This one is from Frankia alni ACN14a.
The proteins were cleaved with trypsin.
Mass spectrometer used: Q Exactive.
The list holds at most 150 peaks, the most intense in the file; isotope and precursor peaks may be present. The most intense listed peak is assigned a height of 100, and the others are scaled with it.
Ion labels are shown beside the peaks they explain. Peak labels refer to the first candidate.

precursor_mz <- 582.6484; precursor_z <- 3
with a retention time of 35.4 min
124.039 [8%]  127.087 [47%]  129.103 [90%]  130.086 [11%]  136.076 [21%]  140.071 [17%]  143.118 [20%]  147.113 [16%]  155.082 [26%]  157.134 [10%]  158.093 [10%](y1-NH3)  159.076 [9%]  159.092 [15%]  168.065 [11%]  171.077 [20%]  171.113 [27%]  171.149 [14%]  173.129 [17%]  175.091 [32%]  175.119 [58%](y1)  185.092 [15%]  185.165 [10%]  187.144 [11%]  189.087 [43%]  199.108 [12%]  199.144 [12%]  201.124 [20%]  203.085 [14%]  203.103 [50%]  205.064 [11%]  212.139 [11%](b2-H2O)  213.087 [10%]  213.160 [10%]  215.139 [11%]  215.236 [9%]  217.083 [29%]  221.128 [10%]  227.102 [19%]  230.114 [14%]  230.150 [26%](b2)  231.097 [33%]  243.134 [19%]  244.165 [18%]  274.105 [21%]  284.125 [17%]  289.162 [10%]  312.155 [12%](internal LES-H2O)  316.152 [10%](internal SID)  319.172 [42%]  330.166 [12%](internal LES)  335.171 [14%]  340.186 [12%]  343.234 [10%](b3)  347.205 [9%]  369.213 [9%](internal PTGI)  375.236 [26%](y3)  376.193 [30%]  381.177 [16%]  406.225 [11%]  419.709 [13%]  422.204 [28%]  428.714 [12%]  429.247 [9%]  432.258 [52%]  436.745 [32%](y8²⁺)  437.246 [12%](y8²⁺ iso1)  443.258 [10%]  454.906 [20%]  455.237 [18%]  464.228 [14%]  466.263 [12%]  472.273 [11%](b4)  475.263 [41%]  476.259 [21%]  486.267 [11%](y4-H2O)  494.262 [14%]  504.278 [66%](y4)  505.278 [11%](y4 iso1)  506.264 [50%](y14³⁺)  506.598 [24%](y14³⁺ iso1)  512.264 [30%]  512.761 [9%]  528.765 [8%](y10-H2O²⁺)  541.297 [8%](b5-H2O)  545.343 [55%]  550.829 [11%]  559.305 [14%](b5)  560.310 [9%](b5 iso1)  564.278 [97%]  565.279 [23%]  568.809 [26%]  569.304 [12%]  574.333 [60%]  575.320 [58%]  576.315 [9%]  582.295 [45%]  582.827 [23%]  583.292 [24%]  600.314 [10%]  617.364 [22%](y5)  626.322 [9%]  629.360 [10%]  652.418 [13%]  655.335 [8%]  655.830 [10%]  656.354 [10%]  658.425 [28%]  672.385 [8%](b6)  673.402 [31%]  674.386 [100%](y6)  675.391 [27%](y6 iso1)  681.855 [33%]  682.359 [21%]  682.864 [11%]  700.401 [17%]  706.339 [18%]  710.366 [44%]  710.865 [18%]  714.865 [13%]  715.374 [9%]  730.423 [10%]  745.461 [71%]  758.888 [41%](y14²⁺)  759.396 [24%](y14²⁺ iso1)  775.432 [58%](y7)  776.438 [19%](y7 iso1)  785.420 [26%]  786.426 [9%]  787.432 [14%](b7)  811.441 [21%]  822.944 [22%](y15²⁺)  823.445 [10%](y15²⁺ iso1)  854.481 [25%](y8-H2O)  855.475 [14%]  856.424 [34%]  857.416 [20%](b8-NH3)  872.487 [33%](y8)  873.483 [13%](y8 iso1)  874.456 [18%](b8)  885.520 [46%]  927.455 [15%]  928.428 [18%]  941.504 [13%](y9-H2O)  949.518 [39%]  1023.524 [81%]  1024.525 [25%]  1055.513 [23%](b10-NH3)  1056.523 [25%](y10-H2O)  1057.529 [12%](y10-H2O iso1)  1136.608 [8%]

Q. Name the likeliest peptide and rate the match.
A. TKLESIDSPTGIETVR
Assignment confidence: 99%
Likely also present: TEPGPELPDHVVEATR (3+), giving b2 231.097, y3 347.205, y7 811.441, y9 1023.524, y10 1136.608